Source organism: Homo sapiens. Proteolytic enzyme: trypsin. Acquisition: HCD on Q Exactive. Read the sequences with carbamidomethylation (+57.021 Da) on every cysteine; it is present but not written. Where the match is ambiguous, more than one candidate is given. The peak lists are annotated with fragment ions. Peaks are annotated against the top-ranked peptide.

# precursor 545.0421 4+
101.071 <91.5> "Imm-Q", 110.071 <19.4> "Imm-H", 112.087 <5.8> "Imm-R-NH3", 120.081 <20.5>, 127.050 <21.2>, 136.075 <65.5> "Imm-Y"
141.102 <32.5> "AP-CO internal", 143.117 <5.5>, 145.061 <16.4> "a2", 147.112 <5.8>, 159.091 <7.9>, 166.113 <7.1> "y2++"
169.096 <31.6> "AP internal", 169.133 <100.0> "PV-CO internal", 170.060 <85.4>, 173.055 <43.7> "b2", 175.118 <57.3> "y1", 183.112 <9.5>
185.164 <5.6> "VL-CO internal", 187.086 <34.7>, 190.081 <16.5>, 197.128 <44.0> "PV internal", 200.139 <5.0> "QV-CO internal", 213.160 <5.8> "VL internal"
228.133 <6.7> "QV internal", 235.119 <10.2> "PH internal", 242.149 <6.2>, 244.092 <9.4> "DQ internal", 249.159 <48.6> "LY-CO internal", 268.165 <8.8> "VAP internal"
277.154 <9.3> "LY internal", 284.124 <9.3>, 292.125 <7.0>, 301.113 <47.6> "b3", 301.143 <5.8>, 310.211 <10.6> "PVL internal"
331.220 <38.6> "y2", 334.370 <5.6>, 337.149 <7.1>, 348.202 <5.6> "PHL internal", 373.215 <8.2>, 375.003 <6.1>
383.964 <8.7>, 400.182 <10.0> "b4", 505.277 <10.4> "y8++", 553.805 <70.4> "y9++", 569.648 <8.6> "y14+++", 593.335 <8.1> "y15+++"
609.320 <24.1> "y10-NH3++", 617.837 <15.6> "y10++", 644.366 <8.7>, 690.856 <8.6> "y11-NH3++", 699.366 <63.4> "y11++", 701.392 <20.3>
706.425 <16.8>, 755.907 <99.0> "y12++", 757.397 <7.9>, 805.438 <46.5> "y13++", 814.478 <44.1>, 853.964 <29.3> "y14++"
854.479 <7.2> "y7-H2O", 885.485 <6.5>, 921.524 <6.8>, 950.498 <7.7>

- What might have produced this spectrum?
    GDQVAPVLYQPHLEALDRR (0.99)

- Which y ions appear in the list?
  y1, y2, y8, y9, y10, y11, y12, y13, y14 and y15.

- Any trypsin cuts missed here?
  1 missed, following R18.